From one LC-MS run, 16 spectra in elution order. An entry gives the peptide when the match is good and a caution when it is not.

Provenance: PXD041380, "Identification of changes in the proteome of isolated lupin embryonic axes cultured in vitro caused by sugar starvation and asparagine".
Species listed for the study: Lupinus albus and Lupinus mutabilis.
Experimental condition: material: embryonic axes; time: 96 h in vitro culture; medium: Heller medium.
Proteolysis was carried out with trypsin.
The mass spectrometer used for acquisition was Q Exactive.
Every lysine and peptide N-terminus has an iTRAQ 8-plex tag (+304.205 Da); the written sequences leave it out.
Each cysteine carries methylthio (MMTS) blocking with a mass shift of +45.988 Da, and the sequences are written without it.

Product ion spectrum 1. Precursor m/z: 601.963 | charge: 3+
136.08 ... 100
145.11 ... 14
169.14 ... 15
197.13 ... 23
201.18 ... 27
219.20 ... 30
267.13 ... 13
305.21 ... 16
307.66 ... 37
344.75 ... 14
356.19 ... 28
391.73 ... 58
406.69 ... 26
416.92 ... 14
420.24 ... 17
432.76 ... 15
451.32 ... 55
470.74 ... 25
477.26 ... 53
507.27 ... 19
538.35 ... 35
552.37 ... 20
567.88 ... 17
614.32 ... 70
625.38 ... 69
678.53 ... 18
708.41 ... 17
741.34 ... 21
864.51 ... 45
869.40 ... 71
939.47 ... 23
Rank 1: DSSM(ox)GSYMSSK
Conf.: uncertain, 45%
Alternatives: DSSMSGYM(ox)SSK [outside chance, 30%]; DSSM(ox)SGYMSSK [outside chance, 5%]
Precursor neutral mass: 1802.867 Da
Marked peaks (top candidate): immonium Y 136.08; y3 625.38; y1 451.32; y2 538.35; b4 741.34; b2 507.27; b1 420.24; cleaved tag 305.21

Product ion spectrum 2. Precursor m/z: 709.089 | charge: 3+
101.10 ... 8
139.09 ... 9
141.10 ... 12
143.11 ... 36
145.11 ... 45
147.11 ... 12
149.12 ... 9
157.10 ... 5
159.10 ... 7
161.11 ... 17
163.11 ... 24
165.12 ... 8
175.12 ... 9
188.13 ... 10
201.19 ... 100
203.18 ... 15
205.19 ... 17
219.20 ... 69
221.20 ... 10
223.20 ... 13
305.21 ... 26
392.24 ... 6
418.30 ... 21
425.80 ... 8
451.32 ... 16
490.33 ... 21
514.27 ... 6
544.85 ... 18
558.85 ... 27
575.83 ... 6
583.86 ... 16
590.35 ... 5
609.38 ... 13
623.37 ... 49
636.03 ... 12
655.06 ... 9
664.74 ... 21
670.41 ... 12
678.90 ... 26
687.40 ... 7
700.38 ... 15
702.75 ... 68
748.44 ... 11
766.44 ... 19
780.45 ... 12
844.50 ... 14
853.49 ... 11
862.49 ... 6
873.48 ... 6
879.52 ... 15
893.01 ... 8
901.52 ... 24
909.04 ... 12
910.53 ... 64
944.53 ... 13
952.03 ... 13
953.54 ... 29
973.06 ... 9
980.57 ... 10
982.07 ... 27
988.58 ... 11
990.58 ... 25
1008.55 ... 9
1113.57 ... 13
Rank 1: LKEHELSNKN at M+1
Conf.: secure, 99%
Intensity explained: 23%; Precursor neutral mass: 2124.245 Da (M+1 peak); Order not fixed by the main ion series: S7-N8, K9-N10
Marked peaks: p-H2O^3 702.75; b5^2 623.37; b4^2 558.85; cleaved tag 305.21; b1 418.30; b3^2 490.33; y4 766.44; y5 879.52; b8^2 780.45; y6 1008.55; b2^2 425.80; y5-NH3 862.49

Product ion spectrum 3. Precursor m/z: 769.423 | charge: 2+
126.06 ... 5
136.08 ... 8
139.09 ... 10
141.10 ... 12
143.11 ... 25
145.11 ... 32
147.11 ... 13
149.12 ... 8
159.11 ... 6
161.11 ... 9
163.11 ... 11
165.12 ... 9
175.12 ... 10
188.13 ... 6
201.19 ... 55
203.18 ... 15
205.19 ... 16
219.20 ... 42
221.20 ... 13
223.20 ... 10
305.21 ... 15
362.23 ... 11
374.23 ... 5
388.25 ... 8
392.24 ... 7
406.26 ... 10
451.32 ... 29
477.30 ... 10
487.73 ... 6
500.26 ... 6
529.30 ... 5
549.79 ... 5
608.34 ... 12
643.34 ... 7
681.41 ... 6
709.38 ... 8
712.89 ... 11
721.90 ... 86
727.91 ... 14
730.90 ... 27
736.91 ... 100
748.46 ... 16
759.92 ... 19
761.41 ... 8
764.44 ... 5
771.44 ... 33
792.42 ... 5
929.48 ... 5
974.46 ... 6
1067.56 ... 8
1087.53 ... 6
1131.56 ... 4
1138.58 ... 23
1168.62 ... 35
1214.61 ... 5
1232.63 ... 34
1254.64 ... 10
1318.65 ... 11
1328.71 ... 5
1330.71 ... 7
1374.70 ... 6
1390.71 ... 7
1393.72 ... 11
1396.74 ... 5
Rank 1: TAMTM(ox)TEK at M+1
Conf.: favoured, 70%
Precursor neutral mass: 1536.831 Da (M+1 peak)
Marked peaks: p-CH4SO^2 736.91; y1 451.32; p-H2O^2 759.92; cleaved tag 305.21; b3 608.34; b2 477.30; b1 406.26; b4 709.38; y3 681.41; y5 929.48; y4-CH4SO 764.44; b5-CH4SO 792.42; y7 1131.56

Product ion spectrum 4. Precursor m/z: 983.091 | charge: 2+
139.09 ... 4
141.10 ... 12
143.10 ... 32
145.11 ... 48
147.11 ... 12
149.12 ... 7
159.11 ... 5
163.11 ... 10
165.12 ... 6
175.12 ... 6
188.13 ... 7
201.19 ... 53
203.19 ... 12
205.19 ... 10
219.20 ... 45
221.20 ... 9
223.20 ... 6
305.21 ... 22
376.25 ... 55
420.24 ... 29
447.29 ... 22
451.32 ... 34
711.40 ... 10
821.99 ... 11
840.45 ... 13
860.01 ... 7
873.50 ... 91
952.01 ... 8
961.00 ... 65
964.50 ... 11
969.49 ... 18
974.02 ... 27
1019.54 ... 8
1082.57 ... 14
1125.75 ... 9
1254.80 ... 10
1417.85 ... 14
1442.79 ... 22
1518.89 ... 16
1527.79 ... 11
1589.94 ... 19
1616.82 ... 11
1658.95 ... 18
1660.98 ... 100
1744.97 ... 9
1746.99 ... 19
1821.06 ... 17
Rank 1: none found
Precursor neutral mass: 1964.167 Da

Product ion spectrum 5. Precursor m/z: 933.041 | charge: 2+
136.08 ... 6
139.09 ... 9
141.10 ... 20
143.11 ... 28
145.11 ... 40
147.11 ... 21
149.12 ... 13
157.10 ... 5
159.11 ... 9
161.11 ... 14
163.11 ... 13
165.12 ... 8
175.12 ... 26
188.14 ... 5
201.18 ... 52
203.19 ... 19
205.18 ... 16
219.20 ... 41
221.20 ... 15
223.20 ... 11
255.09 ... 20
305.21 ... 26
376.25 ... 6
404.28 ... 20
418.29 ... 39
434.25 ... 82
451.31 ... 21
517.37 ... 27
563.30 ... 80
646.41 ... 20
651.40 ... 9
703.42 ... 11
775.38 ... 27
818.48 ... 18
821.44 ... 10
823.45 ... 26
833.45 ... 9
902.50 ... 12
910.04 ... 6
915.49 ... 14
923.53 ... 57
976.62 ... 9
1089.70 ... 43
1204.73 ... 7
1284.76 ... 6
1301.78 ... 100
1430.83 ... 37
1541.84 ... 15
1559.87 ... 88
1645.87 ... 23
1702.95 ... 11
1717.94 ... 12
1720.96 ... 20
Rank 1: EEPDLNAALKR at M+1
Conf.: secure, 99%
Intensity explained: 40%; Precursor neutral mass: 1864.067 Da (M+1 peak); Order not fixed by the main ion series: N6-K10
Marked peaks: y9 1301.78; b1 434.25; b2 563.30; p-H2O^2 923.53; y7 1089.70; y10 1430.83; b4 775.38; cleaved tag 305.21; y1 175.12; y6 976.62; y9^2 651.40; y8 1204.73; y9-NH3 1284.76

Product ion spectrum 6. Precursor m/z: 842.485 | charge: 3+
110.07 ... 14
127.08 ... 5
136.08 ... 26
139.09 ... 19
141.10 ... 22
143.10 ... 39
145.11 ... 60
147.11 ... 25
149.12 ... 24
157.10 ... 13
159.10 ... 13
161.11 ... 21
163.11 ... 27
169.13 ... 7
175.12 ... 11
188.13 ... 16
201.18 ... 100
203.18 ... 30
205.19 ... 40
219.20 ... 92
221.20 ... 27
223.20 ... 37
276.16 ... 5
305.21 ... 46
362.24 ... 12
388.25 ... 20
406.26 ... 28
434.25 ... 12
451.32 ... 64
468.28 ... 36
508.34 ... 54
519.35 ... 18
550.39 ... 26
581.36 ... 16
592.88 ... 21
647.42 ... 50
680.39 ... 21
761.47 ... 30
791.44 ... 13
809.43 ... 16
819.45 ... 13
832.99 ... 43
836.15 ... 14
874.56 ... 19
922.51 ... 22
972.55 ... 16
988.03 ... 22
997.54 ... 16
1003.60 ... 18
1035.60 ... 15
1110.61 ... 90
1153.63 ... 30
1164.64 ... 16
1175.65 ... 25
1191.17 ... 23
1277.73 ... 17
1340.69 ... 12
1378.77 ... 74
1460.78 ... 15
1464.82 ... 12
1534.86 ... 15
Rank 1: YLSSLEVEDSKDVK at M+1
Conf.: favoured, 65%
Precursor neutral mass: 2524.433 Da (M+1 peak)
Marked peaks: y1 451.32; cleaved tag 305.21; b1 468.28; y2 550.39; b12^2 988.03; y5^2 592.88; b6 997.54; y12^2 972.55; b2 581.36; p-H2O^3 836.15; b9 1340.69

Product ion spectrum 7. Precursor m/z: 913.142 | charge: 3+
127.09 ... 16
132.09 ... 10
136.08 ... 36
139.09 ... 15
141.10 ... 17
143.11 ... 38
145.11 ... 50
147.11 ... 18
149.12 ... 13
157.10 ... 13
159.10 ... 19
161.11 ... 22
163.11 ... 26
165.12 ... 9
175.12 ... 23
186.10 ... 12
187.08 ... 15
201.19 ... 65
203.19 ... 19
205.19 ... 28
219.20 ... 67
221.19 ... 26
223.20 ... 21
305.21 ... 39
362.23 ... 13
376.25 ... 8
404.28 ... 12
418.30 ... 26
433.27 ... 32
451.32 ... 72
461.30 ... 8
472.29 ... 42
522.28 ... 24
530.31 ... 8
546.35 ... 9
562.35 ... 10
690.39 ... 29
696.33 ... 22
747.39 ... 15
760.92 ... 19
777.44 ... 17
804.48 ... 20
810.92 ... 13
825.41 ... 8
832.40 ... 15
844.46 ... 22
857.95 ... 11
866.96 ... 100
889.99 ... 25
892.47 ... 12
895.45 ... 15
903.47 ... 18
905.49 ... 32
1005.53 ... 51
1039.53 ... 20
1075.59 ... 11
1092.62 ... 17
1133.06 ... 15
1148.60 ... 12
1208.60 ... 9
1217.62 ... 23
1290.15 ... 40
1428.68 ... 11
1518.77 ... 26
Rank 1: QLNMVDPDEKDSIGN(deam)LPSR
Conf.: secure, 98%
Intensity explained: 23%; Precursor neutral mass: 2736.404 Da; Order not fixed by the main ion series: Q1-L2, M4-D6, P7-D8, E9-K10, S12-N15, L16-S18
Marked peaks: y13^2 866.96; b6 1005.53; y4 472.29; b10^2 889.99; y1 175.12; b8 1217.62; y8 844.46; y16^2 1039.53; y11^2 760.92; y13-H2O^2 857.95; b2 546.35

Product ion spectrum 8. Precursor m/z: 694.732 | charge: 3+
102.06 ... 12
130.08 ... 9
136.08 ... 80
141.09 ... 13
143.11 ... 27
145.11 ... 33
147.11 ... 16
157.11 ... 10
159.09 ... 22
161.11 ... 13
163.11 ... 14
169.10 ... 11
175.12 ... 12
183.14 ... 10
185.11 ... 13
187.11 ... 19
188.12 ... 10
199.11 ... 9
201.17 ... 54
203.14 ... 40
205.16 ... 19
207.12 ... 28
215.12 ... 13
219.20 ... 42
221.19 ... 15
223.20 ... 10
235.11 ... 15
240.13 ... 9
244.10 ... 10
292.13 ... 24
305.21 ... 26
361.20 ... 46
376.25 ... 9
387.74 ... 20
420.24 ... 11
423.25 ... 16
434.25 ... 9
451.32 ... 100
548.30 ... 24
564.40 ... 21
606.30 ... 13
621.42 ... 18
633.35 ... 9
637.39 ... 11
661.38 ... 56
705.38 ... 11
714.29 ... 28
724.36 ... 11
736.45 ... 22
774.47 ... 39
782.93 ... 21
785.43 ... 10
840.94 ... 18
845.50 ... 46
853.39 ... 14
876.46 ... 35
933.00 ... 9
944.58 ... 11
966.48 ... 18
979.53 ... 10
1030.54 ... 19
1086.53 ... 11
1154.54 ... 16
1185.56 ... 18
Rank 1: DGALLAVSANEN(deam)GIK at M+1
Conf.: probable, 90%
Intensity explained: 28%; Precursor neutral mass: 2081.174 Da (M+1 peak); Order not fixed by the main ion series: G2-A3, S8-A9, N10-E11
Marked peaks: y1 451.32; b4 661.38; b6 845.50; b5 774.47; cleaved tag 305.21; b3 548.30; y4 736.45; y2 564.40; y3 621.42; b7 944.58; b1 420.24; y6 979.53

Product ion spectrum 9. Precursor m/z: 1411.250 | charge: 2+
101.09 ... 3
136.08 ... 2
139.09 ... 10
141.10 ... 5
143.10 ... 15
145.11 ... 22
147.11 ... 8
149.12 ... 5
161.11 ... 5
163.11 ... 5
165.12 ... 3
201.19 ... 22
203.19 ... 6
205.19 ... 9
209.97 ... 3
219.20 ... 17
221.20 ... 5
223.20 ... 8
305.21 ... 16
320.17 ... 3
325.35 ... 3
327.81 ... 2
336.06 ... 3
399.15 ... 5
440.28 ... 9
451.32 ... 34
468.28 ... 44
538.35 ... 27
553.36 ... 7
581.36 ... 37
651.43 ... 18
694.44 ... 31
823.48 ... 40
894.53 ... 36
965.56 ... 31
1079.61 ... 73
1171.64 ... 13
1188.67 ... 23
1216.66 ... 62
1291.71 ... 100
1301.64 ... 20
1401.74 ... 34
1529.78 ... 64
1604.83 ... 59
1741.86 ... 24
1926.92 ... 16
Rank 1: YIIEAANHPTDPDADEILSK at M+1
Conf.: secure, 99%
Intensity explained: 78%; Precursor neutral mass: 2820.485 Da (M+1 peak); Order not fixed by the main ion series: P9-D11, P12-D13, A14-I17
Marked peaks: y9 1291.71; b7 1079.61; b11 1529.78; b8 1216.66; y12 1604.83; b1 468.28; b4 823.48; b2 581.36; b5 894.53; y1 451.32; p-H2O^2 1401.74; b3 694.44; b6 965.56; y2 538.35; b13 1741.86; a8 1188.67; y3 651.43; cleaved tag 305.21; a1 440.28; a2 553.36; internal-DPDA 399.15

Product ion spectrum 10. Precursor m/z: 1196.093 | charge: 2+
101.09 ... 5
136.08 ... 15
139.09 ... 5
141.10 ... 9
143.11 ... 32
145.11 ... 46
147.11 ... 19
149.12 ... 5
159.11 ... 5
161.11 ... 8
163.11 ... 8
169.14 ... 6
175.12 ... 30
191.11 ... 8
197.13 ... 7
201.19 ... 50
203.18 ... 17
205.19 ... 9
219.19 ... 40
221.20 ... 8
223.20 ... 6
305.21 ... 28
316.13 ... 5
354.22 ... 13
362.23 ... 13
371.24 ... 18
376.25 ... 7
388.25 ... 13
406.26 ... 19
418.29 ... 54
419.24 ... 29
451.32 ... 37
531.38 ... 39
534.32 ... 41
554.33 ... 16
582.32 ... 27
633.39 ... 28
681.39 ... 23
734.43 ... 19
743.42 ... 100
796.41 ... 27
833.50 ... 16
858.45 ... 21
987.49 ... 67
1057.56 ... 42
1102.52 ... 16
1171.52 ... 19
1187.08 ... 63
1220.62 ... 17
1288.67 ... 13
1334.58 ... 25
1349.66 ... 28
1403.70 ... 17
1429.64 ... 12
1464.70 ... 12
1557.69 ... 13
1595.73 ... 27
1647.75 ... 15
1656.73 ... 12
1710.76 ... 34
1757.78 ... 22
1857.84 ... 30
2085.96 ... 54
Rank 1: TQVTVEYYN(deam)ENGAM(ox)VPVR
Conf.: favoured, 80%
Alternatives: TQVTVEYYNEN(deam)GAM(ox)VPVR [outside chance, 15%]
Precursor neutral mass: 2390.171 Da
Marked peaks (top candidate): p-H2O^2 1187.08; b2 534.32; y1 175.12; cleaved tag 305.21; b3 633.39; b1 406.26; b4 734.43; y3 371.24; b9 1403.70; b5 833.50; immonium Y 136.08; b8 1288.67; y3-NH3 354.22; y12 1429.64

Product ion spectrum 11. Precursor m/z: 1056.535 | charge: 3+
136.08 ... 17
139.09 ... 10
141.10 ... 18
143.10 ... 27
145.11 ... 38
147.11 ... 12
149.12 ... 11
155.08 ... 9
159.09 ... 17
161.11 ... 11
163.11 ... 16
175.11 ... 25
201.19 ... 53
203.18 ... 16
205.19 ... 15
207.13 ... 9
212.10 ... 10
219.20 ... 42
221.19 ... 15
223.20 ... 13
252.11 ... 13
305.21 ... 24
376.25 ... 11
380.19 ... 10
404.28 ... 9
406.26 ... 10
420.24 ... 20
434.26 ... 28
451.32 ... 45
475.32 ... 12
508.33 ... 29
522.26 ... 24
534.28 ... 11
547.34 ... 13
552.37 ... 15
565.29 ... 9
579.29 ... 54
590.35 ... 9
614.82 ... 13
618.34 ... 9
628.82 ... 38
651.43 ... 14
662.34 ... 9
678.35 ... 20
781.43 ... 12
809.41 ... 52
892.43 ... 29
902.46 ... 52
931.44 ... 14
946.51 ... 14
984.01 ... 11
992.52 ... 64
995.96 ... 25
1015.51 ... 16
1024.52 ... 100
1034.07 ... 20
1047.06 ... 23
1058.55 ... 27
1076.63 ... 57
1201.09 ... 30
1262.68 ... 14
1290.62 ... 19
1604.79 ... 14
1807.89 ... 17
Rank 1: N(deam)NAGFPHNVVFDEDEIPSGVDASK
Conf.: probable, 85%
Intensity explained: 23%; Precursor neutral mass: 3166.583 Da; Order not fixed by the main ion series: A3-G4, P6-H7, F11-D14, I16-S23
Marked peaks: b8^2 579.29; b5 809.41; y1 451.32; b9^2 628.82; b15^2 995.96; cleaved tag 305.21; b7^2 522.26; b10^2 678.35; b1 420.24; b14^2 931.44; b2 534.28; b4 662.34

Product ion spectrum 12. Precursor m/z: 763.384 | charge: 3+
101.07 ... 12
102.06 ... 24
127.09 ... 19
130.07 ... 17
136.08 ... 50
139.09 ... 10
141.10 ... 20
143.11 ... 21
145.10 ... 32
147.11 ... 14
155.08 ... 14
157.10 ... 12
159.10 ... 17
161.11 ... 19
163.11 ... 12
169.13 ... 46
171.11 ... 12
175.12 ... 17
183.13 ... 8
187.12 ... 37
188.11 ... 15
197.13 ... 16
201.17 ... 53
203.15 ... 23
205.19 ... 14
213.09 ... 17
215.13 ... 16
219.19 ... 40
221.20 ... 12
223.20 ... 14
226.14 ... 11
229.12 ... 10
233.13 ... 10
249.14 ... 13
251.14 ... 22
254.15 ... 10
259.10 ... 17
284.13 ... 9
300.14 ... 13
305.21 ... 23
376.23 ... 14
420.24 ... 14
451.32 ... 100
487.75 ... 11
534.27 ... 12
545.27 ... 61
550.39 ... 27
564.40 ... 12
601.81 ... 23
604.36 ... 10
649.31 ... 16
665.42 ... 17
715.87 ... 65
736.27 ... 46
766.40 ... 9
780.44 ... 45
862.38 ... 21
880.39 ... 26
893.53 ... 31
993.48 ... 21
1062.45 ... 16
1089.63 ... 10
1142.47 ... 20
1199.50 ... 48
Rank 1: N(deam)DNSGSLCGPVIDDVK
Conf.: uncertain, 45%
Alternatives: N(deam)DNSGSLCGPVLDDVK [uncertain, 45%]; NDN(deam)SGSLCGPVIDDVK [outside chance, 10%]
Precursor neutral mass: 2287.130 Da
Marked peaks (top candidate): y1 451.32; b9 1199.50; y4 780.44; y5 893.53; y2 550.39; b6 880.39; cleaved tag 305.21; b6-H2O 862.38; b7 993.48; b8 1142.47; b3 649.31; b1 420.24; internal-GPV 254.15; y7 1089.63

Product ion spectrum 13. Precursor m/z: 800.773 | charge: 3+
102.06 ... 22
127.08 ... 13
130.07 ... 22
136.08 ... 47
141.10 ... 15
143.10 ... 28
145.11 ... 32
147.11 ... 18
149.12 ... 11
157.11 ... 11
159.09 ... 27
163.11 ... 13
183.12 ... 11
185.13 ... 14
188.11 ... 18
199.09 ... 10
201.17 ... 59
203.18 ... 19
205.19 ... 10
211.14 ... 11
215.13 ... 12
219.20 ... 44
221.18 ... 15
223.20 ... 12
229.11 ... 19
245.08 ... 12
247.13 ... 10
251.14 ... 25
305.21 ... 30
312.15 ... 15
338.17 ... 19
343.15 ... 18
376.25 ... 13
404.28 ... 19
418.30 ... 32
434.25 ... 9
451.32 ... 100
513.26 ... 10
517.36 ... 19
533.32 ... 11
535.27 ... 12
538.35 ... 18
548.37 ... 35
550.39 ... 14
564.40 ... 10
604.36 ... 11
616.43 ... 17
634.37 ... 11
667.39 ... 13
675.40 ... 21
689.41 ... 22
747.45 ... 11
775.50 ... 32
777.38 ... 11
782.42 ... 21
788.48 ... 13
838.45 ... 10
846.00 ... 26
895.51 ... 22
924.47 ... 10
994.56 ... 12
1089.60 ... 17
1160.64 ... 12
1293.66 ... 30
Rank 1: IVVGDN(deam)FDQIVLDESK
Conf.: uncertain, 60%
Alternatives: IVVGDNFDQ(deam)IVLDESK [outside chance, 25%]
Precursor neutral mass: 2399.297 Da
Marked peaks (top candidate): y1 451.32; b1 418.30; b9 1293.66; cleaved tag 305.21; y5 895.51; y4 782.42; b2 517.36; y2 538.35; b3 616.43; b5 788.48; y3 667.39; y6 994.56

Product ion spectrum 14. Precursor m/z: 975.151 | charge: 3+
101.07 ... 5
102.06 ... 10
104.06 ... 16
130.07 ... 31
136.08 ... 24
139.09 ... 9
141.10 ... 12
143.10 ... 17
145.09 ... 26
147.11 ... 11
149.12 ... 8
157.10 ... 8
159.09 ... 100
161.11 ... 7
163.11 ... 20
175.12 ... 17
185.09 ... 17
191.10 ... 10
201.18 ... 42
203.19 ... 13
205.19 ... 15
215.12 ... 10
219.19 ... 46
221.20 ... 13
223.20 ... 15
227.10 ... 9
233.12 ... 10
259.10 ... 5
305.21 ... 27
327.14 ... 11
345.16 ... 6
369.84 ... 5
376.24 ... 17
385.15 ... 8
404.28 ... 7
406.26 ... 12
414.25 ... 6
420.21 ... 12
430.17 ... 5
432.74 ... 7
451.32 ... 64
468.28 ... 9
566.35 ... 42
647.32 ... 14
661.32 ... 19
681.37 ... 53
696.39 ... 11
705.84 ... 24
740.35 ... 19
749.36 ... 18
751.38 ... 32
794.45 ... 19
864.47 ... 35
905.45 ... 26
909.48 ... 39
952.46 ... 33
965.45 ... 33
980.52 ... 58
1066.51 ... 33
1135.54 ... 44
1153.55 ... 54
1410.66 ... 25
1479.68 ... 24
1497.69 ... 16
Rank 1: TTEDISDSWASMTTIADLN(deam)DK
Conf.: secure, 99%
Intensity explained: 49%; Precursor neutral mass: 2922.431 Da; Order not fixed by the main ion series: T2-D4, S6-D7, W9-A10, M12-I15
Marked peaks: immonium W 159.09; y1 451.32; y6 980.52; b8 1153.55; y3 681.37; b8-H2O 1135.54; y2 566.35; y5 909.48; b5 864.47; b7 1066.51; b4 751.38; cleaved tag 305.21; b10 1410.66; b11-H2O 1479.68; y4 794.45; b11 1497.69; b1 406.26

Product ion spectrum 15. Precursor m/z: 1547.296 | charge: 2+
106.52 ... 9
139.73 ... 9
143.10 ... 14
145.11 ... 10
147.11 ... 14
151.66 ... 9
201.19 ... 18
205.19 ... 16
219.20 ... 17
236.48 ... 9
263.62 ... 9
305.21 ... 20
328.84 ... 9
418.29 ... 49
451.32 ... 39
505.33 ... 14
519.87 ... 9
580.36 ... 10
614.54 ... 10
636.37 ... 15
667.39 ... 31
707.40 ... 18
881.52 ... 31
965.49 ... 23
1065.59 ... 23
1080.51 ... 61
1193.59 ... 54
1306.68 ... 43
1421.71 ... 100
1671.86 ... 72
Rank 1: IMGTTGDVNLYAQMIDDAEGLEK at M+1
Conf.: probable, 90%
Intensity explained: 30%; Precursor neutral mass: 3092.577 Da (M+1 peak); Order not fixed by the main ion series: M2-T4, T5-N9, Y11-L21
Marked peaks: b9 1193.59; b1 418.29; b10 1306.68; y1 451.32; cleaved tag 305.21; b4 707.40; y2 580.36

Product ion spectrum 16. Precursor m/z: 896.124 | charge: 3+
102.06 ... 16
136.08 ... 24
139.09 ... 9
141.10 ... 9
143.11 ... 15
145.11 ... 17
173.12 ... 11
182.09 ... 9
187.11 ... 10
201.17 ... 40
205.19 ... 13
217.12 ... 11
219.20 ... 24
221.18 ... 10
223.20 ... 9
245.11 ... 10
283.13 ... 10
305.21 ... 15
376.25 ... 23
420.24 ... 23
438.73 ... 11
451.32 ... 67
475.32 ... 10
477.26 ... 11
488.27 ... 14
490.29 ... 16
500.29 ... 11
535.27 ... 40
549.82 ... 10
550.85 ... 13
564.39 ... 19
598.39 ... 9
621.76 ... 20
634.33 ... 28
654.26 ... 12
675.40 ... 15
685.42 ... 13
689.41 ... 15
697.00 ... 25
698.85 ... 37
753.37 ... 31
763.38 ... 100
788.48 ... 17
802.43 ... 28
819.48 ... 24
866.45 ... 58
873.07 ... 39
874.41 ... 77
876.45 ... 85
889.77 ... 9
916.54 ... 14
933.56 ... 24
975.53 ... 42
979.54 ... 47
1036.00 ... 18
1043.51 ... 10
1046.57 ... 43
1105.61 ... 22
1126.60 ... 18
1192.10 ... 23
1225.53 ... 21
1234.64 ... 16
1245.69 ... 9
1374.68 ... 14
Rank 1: GDFEIIFVTADEDDESFK at M+1
Conf.: probable, 90%
Intensity explained: 18%; Precursor neutral mass: 2685.350 Da (M+1 peak); Order not fixed by the main ion series: G1-D2, F3-E4, V8-E15
Marked peaks: y1 451.32; b5 866.45; b6 979.54; b4 753.37; b7 1126.60; cleaved tag 305.21; y3 685.42; b2 477.26; y2 598.39